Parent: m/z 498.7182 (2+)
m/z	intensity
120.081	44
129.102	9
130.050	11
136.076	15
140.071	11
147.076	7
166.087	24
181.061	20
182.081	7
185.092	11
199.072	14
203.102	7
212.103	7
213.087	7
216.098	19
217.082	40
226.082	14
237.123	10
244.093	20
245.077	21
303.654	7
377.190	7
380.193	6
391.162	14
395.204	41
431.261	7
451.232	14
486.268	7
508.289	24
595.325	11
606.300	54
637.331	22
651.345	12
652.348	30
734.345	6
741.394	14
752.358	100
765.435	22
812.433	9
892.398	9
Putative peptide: DEDEIRGY (very high)
Bonds covered: 5 of 7
Taxon: Homo sapiens
Precursor neutral mass: 995.422 Da
Stretches of unproven order: D1-E2, R6-G7
Peak assignments:
120.081	44	?
129.102	9	?
130.050	11	?
136.076	15	imm(Y)
140.071	11	?
147.076	7	?
166.087	24	?
181.061	20	?
182.081	7	y1
185.092	11	?
199.072	14	?
203.102	7	?
212.103	7	?
213.087	7	?
216.098	19	?
217.082	40	a2
226.082	14	?
237.123	10	?
244.093	20	?
245.077	21	b2
303.654	7	?
377.190	7	?
380.193	6	?
391.162	14	?
395.204	41	y3
431.261	7	?
451.232	14	?
486.268	7	?
508.289	24	y4
595.325	11	?
606.300	54	?
637.331	22	y5
651.345	12	?
652.348	30	?
734.345	6	y6-18
741.394	14	?
752.358	100	y6
765.435	22	?
812.433	9	?
892.398	9	?

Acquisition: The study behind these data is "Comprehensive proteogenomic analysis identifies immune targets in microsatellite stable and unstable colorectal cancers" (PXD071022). Source species: Homo sapiens. Digestion: none; peptides measured without protease treatment. Acquisition instrument: Orbitrap Ascend.